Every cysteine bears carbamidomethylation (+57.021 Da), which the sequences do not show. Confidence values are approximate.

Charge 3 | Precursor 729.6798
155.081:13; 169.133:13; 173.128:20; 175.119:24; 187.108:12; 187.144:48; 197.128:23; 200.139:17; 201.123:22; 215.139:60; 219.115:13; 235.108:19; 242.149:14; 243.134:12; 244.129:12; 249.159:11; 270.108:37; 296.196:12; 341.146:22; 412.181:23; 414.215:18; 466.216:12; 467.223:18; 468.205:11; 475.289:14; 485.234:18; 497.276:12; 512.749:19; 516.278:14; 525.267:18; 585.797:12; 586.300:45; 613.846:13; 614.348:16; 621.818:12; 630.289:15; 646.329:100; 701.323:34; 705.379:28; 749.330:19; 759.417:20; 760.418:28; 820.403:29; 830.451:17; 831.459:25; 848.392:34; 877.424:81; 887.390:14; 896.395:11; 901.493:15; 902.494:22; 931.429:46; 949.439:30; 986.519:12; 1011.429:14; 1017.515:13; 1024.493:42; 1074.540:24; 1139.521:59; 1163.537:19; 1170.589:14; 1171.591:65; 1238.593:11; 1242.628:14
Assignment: LYHSEAFTVN[+0.9840]FGDTEEAKK (confidence 0.99)
Modified residues: deamidation on N10
Formula: C98H143N23O34
Monoisotopic mass: 2186.0168 Da
Precursor mass error: +0.4 ppm
Bonds covered: 11 of 18
Organism: Homo sapiens
Stretches of unproven order: L1-H3, S4-E5, T14-E15, E16-K19
Identified fragments:
mz,ion
877.424,y8
1139.521,y10
931.429,b8-H2O
1024.493,y9
848.392,b7
701.323,b6
949.439,b8
820.403,y7
705.379,y6
1163.537,b10
512.749,y9++
414.215,b3
630.289,b5
475.289,y4
466.216,b8-H2O++
249.159,a2
1238.593,y11

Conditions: The sample under study is from Homo sapiens. Palaeoproteomic analysis of dental calculus from premodern commoners buried in an urban cemetery, used to identify dietary proteins and assess the accessibility of food items. Calculus from each individual was extracted separately, and EDTA and pellet fractions were analysed by LC-MS/MS alongside bone collagen stable isotope analysis. Conditions of this sample: material: dental calculus (archaeological). Digestion enzyme: trypsin. Run on Q Exactive Plus, fragmented with HCD.